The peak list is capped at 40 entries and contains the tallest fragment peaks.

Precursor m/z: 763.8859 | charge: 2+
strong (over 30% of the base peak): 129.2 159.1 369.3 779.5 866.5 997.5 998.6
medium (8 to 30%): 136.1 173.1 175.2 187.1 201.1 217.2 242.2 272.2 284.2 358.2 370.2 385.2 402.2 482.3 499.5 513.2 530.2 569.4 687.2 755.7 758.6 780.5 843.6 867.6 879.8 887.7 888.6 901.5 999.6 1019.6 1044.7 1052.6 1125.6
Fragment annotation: 173.1: b2 | 175.2: y1 | 272.2: y2 | 369.3: y3 | 370.2: y3 M+1 | 385.2: b4-NH3 | 402.2: b4 | 482.3: y4 | 499.5: y9++ | 513.2: b5-NH3 | 530.2: b5 | 569.4: y5 | 779.5: y7 | 780.5: y7 M+1 | 866.5: y8 | 867.6: y8 M+1 | 997.5: y9 | 1125.6: y10
Shortlist:
* ATDNQMSPLSLPPR (prob. 0.99)
Calculated monoisotopic mass: 1525.7559 Da; Cleavages seen: 10 of 13; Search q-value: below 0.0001; Protein match: Pleckstrin homology-like domain family B member 2 (Phldb2, Q8K1N2); Location: 261-274; Taxon: Mus musculus; Neutral mass: 1525.757 Da; Order not fixed by the main ion series: A1-T2, D3-N4, P8-L9

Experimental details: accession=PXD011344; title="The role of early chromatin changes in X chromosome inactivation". This one is from Mus musculus. Experimental condition: strain: TX1072 female embryonic stem cell line or derived clone; material: embryonic stem cell nuclear extract; extract: anti-FLAG immunoprecipitation, on-bead digest. Digestion of the proteins employed trypsin. These are HCD spectra acquired on Orbitrap Fusion. MS2 resolution: low (0.5 m/z tolerance).